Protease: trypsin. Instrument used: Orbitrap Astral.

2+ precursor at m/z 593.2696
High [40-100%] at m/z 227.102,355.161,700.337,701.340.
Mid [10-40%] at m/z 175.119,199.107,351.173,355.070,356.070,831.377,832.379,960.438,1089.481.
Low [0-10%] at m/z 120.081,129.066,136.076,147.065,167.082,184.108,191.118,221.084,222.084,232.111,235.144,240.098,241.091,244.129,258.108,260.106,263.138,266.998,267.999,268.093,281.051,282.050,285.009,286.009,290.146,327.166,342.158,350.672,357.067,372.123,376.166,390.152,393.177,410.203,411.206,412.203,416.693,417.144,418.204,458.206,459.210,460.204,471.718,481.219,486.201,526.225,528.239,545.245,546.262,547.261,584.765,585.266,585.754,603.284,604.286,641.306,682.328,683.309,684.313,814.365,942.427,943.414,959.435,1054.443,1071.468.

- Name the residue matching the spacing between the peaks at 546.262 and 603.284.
  A residue mass of 57.021, that of glycine (G), matches the observed gap of 57.022.

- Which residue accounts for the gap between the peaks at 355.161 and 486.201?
  A gap of 131.040 fits methionine (M), residue mass 131.040.

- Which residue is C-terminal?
  R, that is, arginine.

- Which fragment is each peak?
  175.119: y1, 290.146: y2, 418.204: y3, 546.262: y4, 603.284: y5, 700.337: y6, 350.672: y6++, 831.377: y7, 959.435: y8, 227.102: b2, 355.161: b3, 486.201: b4, 682.328: y6-H2O, 683.309: y6-NH3, 342.158: y6-NH3++, 199.107: a2, 327.166: a3, 458.206: a4, 232.111: internal-QM-CO, 240.098: internal-EQ-H2O, 258.108: internal-EQ, 260.106: internal-QM, 526.225: internal-PGQQD

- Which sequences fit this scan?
  PEQMPGQQDR (confidence 99%)

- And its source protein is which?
  Protein-methionine-sulfoxide reductase catalytic subunit MsrP (msrP, Q8XB74), residues 185 to 194.

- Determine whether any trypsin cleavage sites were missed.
  Missed cleavages: none.